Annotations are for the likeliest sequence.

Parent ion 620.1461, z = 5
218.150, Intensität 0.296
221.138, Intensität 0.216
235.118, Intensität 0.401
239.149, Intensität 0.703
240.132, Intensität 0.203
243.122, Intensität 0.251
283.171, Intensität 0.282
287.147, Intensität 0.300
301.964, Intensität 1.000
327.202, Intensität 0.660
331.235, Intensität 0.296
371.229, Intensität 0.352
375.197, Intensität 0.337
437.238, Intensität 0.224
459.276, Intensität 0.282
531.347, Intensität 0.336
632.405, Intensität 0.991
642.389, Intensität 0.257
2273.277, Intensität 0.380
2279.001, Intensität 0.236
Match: unknown
Neutral mass: 3095.694 Da

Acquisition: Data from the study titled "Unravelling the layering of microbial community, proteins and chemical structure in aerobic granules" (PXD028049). Conditions of this sample: organism: microbial community (aerobic granular sludge); extract: cation exchange resin layer extraction, protein. Proteins were proteolysed with trypsin. Instrument for these spectra: Q Exactive HF.